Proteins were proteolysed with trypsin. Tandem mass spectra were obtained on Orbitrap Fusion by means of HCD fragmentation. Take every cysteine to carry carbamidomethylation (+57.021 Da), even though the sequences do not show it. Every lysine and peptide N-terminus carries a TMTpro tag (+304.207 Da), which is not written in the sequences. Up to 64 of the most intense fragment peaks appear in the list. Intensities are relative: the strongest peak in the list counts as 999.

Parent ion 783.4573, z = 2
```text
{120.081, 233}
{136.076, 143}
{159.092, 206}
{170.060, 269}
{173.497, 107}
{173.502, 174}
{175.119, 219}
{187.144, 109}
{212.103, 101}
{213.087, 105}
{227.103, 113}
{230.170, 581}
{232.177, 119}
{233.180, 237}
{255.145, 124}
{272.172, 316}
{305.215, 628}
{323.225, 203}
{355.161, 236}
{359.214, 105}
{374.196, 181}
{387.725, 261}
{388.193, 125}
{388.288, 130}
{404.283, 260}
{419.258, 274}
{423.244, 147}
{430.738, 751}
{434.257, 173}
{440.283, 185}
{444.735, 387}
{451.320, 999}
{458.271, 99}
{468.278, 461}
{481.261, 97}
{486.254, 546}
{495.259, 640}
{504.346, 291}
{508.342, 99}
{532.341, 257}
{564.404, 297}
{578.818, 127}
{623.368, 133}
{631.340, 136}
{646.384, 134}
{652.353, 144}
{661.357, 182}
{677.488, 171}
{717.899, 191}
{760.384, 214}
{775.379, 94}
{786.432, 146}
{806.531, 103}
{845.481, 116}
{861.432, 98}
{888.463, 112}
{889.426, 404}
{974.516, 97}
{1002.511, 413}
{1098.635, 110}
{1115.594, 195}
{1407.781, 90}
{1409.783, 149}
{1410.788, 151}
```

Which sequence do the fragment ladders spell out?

A neutral mass of 1564.900 Da follows from the precursor at m/z 783.4573 with charge 2+.

Beginning at water plus a proton (19.018), read the y ions from the C-terminus:
y1 451.320: +432.302 = K(+304.21)
y2 564.404: +113.084 = L/I
y3 677.488: +113.084 = L/I
y4 806.531: +129.043 = E
y6 1098.635: +292.104 = perhaps E + Y (order unknown)
The gap from the last y ion to the whole peptide (MH+) is 467.27, which corresponds to Y with the terminal +304.21

b ions read from the N-terminal end; the starting point is a proton (1.007):
b1 468.278: +467.271 = Y with the terminal +304.21
b2 631.340: +163.062 = Y
b3 760.384: +129.044 = E
b4 889.426: +129.042 = E
b5 1002.511: +113.085 = L/I
b6 1115.594: +113.083 = L/I
From the final b ion to the whole peptide (MH+ minus water): 432.30 = K(+304.21)

Matched peptide: YYEELLK. Calculated mass: 1564.900 Da. These steps cannot tell L from I.

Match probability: 0.99
Peak identities: imm Y at 136.076; intact tag at 305.215; a(1)+ at 440.283; y(1)+ at 451.320; b(1)+ at 468.278; y(2)+ at 564.404; b(2)+ at 631.340; y(3)+ at 677.488; b(3)+ at 760.384; y(4)+ at 806.531; a(4)+ at 861.432; b(4)+ at 889.426; a(5)+ at 974.516; b(5)+ at 1002.511; y(6)+ at 1098.635; b(6)+ at 1115.594